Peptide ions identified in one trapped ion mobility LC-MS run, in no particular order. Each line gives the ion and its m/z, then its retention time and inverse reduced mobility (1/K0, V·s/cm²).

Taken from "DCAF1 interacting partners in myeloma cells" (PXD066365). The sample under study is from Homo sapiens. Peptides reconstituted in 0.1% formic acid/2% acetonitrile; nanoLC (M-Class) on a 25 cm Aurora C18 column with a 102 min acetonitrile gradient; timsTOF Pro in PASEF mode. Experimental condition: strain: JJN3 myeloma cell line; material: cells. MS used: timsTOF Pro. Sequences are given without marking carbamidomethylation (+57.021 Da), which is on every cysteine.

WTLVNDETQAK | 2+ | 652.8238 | 58.0 min | 0.938
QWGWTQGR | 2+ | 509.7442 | 54.2 min | 0.839
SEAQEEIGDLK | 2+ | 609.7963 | 49.2 min | 0.879
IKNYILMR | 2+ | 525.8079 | 51.0 min | 0.857
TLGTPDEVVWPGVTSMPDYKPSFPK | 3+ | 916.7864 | 98.6 min | 0.996
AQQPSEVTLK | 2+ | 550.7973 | 38.5 min | 0.855
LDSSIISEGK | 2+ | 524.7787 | 51.1 min | 0.838
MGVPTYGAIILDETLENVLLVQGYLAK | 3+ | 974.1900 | 119.0 min | 1.122
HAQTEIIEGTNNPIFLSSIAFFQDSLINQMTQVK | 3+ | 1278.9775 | 117.5 min | 1.174
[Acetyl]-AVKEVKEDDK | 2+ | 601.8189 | 56.7 min | 0.888
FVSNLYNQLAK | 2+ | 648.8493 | 72.6 min | 0.940
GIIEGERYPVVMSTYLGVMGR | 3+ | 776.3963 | 98.4 min | 1.023
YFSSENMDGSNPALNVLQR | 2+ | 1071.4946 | 87.6 min | 1.160
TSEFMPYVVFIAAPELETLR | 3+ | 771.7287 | 115.7 min | 1.051
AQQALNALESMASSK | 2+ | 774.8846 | 77.8 min | 1.027
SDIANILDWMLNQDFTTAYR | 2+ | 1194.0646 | 118.7 min | 1.273
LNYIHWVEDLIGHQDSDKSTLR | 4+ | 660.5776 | 100.8 min | 0.890
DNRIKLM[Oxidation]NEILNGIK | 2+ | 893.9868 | 103.8 min | 1.100
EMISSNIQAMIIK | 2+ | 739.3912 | 90.7 min | 0.994
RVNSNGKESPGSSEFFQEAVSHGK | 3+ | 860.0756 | 84.3 min | 0.963
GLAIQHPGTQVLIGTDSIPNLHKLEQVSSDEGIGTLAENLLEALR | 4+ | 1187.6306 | 114.0 min | 1.192
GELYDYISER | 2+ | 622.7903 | 72.6 min | 0.910
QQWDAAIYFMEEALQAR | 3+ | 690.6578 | 114.1 min | 0.949
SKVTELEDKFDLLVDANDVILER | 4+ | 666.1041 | 104.1 min | 0.917
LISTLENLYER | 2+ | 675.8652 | 82.6 min | 0.951
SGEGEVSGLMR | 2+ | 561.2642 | 50.4 min | 0.856
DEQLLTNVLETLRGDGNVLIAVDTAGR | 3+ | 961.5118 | 115.9 min | 1.033
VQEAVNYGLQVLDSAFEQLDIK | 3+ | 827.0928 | 116.3 min | 1.022
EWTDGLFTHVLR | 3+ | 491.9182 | 92.2 min | 0.832
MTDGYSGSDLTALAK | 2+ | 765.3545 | 70.6 min | 1.011
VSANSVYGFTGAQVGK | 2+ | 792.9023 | 67.9 min | 1.003
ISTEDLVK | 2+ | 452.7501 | 50.4 min | 0.789
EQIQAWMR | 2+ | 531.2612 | 59.1 min | 0.845
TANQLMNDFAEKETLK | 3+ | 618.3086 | 72.4 min | 0.859
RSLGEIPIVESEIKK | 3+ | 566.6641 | 65.8 min | 0.868
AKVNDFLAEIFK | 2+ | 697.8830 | 99.2 min | 0.988
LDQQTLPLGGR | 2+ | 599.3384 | 56.8 min | 0.891
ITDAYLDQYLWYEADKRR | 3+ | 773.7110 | 88.9 min | 0.943
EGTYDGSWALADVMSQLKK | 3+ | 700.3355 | 100.2 min | 0.965
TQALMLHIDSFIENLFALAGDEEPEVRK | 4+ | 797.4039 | 118.7 min | 0.994
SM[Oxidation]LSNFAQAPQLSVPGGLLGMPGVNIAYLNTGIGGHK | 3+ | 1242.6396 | 110.0 min | 1.152
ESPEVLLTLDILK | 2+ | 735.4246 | 107.3 min | 1.006
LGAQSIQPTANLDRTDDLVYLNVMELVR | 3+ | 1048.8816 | 109.8 min | 1.080
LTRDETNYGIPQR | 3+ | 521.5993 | 44.7 min | 0.764
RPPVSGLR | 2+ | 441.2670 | 59.5 min | 0.760
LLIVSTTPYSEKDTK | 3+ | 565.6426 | 61.4 min | 0.833
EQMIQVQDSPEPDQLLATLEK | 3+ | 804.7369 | 101.8 min | 0.931
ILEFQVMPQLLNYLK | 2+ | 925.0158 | 113.2 min | 1.125
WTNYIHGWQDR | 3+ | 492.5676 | 65.3 min | 0.793
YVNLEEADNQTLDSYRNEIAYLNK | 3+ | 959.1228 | 96.2 min | 1.007
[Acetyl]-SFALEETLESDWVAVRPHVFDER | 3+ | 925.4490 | 112.4 min | 1.021
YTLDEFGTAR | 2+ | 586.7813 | 65.0 min | 0.868
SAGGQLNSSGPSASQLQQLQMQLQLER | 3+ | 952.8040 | 94.4 min | 1.006
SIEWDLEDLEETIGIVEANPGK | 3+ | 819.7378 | 115.0 min | 1.046
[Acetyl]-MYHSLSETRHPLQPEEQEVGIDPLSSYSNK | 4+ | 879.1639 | 87.4 min | 0.950
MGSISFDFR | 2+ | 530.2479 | 47.6 min | 0.846
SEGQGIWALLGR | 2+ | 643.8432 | 98.3 min | 0.942
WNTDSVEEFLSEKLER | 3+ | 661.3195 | 98.4 min | 0.929
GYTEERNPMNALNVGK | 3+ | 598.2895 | 57.3 min | 0.798
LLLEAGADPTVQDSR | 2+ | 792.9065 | 68.0 min | 1.030
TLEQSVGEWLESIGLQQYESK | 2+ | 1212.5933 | 113.9 min | 1.279
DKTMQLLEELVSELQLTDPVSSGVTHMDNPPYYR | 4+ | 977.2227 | 117.2 min | 1.042
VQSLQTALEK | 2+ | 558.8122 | 49.8 min | 0.864
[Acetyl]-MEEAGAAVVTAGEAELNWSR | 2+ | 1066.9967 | 111.7 min | 1.362